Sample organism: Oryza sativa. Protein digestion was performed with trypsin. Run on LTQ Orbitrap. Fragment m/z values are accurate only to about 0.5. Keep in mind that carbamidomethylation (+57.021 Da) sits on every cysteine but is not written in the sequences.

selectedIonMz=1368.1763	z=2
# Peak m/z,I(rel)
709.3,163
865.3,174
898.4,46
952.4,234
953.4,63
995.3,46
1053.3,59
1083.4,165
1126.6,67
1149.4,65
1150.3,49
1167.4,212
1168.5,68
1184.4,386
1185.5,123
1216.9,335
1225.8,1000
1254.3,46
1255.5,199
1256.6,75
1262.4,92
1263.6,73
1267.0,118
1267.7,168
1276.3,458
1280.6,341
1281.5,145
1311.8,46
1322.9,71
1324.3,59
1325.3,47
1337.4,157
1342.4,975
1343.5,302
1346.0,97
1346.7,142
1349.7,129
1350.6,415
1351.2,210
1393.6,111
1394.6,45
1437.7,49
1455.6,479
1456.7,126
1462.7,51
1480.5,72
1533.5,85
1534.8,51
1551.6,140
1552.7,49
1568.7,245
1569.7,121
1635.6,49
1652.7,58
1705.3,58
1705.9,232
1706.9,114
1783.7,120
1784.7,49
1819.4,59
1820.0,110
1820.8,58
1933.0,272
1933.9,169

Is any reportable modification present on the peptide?
None.

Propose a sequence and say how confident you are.
LATPTFGDLNHLISATMSGVTCCLR [confident]

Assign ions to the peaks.
ion	m/z
y22²⁺	1225.8
y12	1342.4
y13	1455.6
y23²⁺	1276.3
y10	1184.4
b12	1280.6
y12 M+1	1343.5
y17	1933.0
y14	1568.7
y8	952.4
y15	1705.9
b11	1167.4
y11	1255.5
y7	865.3
y17 M+1	1933.9
y9	1083.4
y5	709.3
b12 M+1	1281.5
b15 or y14-NH3	1551.6
y13 M+1	1456.7
y10 M+1	1185.5
y14 M+1	1569.7
b17	1783.7
y23-H2O²⁺	1267.0
y15 M+1	1706.9
b13	1393.6
y16	1820.0
b12-H2O	1262.4
y11 M+1	1256.6
b14	1480.5
b11 M+1	1168.5
y20²⁺	1126.6
b11-H2O	1149.4
y8 M+1	953.4
y19²⁺	1053.3
b16	1652.7
y16 M+1	1820.8
b14-H2O	1462.7
b15-NH3	1534.8
y13-H2O	1437.7
b17 M+1	1784.7
y24²⁺	1311.8
b9-H2O	898.4
b13 M+1	1394.6

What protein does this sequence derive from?
Tubulin beta-3 chain (TUBB3, Q40665), residues 217 to 241; the same sequence is also encoded elsewhere (other genes: 5).

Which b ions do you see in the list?
b11, b12, b13, b14, b16 and b17.

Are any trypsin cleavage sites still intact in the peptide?
Zero missed sites.

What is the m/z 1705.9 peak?
Identity of m/z 1705.9: y15 - the last 15 residues (HLISATMSGVTCCLR), charge 1+.